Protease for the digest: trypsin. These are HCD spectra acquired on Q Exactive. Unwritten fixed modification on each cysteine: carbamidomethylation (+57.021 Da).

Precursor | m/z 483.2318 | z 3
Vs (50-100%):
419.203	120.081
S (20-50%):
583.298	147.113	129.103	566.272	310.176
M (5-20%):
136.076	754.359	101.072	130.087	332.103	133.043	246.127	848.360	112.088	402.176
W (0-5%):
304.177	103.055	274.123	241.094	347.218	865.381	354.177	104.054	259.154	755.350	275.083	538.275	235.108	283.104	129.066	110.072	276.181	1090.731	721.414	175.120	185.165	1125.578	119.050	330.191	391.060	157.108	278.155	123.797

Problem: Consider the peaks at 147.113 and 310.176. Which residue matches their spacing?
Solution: The difference is 163.063, which corresponds to tyrosine (Y), residue mass 163.063.

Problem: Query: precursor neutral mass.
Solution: (m/z − 1.00728) × 3 = 1446.674 Da.

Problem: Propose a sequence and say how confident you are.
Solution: RFDFQGNCIYK - 0.99

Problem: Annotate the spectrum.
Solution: 101.072: imm Q; 112.088: imm R-NH3; 120.081: imm F; 129.103: y1-H2O; 130.087: y1-NH3; 133.043: imm C(cam); 136.076: imm Y; 147.113: y1; 246.127: internal CI-CO; 274.123: internal CI; 275.083: internal NC; 276.181: a2; 304.177: b2; 310.176: y2; 332.103: internal GNC; 402.176: b3-NH3; 419.203: b3; 538.275: a4; 566.272: b4; 754.359: y6

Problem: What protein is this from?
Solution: LOW QUALITY PROTEIN: IgGFc-binding protein (LOC106595311, A0ABM3ECM6), residues 5519 to 5529; the same sequence is also encoded elsewhere (other genes: 1).